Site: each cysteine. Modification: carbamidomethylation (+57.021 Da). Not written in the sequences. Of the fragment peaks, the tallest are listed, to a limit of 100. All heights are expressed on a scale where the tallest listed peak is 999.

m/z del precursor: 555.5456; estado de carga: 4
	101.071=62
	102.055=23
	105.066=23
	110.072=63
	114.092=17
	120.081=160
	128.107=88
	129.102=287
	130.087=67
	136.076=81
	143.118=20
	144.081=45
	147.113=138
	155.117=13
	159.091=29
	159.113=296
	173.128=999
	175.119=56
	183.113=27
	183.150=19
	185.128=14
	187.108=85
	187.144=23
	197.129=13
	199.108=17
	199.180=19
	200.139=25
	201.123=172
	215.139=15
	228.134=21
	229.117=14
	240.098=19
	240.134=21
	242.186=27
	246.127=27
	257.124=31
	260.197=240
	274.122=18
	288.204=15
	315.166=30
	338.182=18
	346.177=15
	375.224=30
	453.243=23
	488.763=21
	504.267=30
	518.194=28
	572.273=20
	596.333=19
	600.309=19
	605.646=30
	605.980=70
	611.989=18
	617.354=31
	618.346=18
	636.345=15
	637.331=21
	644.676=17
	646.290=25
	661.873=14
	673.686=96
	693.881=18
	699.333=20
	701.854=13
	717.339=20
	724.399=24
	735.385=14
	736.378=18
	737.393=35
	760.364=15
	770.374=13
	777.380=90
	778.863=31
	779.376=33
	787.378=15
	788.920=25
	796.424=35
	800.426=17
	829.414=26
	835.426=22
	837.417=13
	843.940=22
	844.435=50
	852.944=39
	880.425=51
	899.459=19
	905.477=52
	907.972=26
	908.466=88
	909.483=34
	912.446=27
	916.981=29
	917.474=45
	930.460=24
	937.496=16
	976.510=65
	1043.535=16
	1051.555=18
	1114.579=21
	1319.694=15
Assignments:
ion	m/z
y1 +K	147.113
y2 +L	260.197
y3 +D	375.224
y4 +E	504.267
y5 +I	617.354
y6 +C	777.380
y7 +K	905.477
y7^2+	453.243
y8 +A	976.510
y8^2+	488.763
y11 +ETI	1319.694
y12^2+ +K	724.399
y13^2+ +E	788.920
y14^2+ +Q	852.944
y15^2+ +Q	916.981
y16^3+ +V	644.676
y17^3+ +S	673.686
b2 +SI	201.123
y1-H2O	129.102
y1-NH3	130.087
y2-H2O	242.186
y6-NH3	760.364
y14-H2O^2+	843.940
y14-NH3^2+	844.435
y15-H2O^2+	907.972
y15-NH3^2+	908.466
b2-H2O	183.113
a2	173.128
int(SV-CO)	159.113
int(IA)	185.128
int(SV)	187.108
int(TI-CO)	187.144
int(TI-H2O)	197.129
int(AK)	200.139
int(TI)	215.139
int(VQ)	228.134
int(DL)	229.117
int(CI-CO)	246.127
int(QQ)	257.124
int(CI)	274.122
int(SVQ)	315.166
int(CIED)	518.194
immonium Q	101.071
immonium E	102.055
Ranked matches:
1) SISVQQEKETIAKCIEDLK (high)
PTMs: only the fixed ones; Formula: C94H163N25O34S; Monoisotopic mass: 2218.1515 Da; Bond coverage: 15 of 18; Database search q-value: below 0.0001; Protein: ATP synthase peripheral stalk subunit b, mitochondrial (Atp5pb, Q9CQQ7); Location: 226-244; Organism: Mus musculus; Neutral mass: 2218.153 Da; Order taken from the database: S1-I2, E9-I11

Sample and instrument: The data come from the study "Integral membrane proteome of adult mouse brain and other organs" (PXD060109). Sampled organism(s): Mus musculus. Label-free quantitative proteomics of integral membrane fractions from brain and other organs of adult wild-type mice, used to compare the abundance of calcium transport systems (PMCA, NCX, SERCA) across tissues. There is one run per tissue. Experimental condition: genotype: wild type; material: heart; extract: integral membrane fraction (carbonate-extracted); time: adult. Proteolysis: trypsin.